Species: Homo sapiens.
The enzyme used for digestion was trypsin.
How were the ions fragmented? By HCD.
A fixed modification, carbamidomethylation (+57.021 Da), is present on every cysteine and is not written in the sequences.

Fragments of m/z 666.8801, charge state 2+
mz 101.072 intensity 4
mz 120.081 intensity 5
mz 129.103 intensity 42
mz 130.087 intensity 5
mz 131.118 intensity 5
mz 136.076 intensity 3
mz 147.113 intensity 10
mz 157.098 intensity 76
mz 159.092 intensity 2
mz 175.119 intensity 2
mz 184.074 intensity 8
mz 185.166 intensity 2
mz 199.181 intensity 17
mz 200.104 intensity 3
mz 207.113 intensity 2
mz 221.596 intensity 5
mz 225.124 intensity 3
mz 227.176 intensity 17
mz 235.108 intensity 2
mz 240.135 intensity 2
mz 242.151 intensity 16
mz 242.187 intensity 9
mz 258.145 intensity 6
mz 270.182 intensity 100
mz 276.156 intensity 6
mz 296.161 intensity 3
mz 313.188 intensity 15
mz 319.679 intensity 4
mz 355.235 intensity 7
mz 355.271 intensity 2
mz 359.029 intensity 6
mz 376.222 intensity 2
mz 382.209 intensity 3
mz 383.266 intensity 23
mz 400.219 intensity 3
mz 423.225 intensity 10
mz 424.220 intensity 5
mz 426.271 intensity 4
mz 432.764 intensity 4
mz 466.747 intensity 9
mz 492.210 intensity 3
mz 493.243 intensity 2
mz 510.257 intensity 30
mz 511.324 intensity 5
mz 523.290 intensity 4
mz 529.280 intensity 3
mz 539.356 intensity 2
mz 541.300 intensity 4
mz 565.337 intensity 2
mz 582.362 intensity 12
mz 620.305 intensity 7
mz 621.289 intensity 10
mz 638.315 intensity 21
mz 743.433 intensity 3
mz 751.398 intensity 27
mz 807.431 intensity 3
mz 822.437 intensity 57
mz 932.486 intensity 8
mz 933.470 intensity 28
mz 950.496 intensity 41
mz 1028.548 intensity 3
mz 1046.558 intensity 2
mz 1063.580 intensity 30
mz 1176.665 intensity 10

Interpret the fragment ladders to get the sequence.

The precursor sits at m/z 666.8801 with charge 2+, so the neutral mass is 1331.746 Da.

y series, C-terminal residue first, counted from water plus a proton (19.018):
y1 147.113: +128.095 = K
y2 276.156: +129.043 = E
y3 423.225: +147.069 = F
y4 510.257: +87.032 = S
y5 638.315: +128.058 = Q
y6 751.398: +113.083 = L/I
y7 822.437: +71.039 = A
y8 950.496: +128.059 = Q
y9 1063.580: +113.084 = L/I
y10 1176.665: +113.085 = L/I
What is left from the last y ion to MH+: 156.09 = possibly R, or G + V

Take a proton (1.007) as the start and read the b series from the N-terminus:
b? 157.098: +156.091 = possibly R, or G + V
b? 270.182: +113.084 = L/I
b? 383.266: +113.084 = L/I
b? 511.324: +128.058 = Q
b? 582.362: +71.038 = A

From these steps alone: {156.091}LLQALQSFEK. Any L could be I.

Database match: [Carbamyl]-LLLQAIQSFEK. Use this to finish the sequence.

156.091 = [Carbamyl]-L (calculated 156.090)
Total: 1331.745 Da calculated, 1331.746 Da from the precursor.

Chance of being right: 0.99
Peak assignments:
| m/z | ion |
|---|---|
| 101.07 | immonium Q |
| 120.08 | immonium F |
| 129.10 | a1 |
| 130.09 | y1-17 |
| 147.11 | y1 |
| 157.10 | b1 |
| 199.18 | int(LL-28) |
| 200.10 | int(QA) |
| 207.11 | int(SF-28) |
| 227.18 | int(LL) |
| 235.11 | int(SF) |
| 242.15 | int(LQ) |
| 242.19 | a2 |
| 258.15 | y2-18 |
| 270.18 | b2 |
| 276.16 | y2 |
| 313.19 | int(LQA) |
| 355.24 | int(LLQ) |
| 355.27 | a3 |
| 383.27 | b3 |
| 400.22 | int(AIQS) |
| 423.23 | y3 |
| 426.27 | int(LLQA) |
| 466.75 | y8-18(2+) |
| 492.21 | int(QSFE) |
| 510.26 | y4 |
| 511.32 | b4 |
| 523.29 | y9-18(2+) |
| 565.34 | b5-17 |
| 582.36 | b5 |
| 620.31 | y5-18 |
| 621.29 | y5-17 |
| 638.32 | y5 |
| 751.40 | y6 |
| 822.44 | y7 |
| 932.49 | y8-18 |
| 933.47 | y8-17 |
| 950.50 | y8 |
| 1046.56 | y9-17 |
| 1063.58 | y9 |
| 1176.67 | y10 |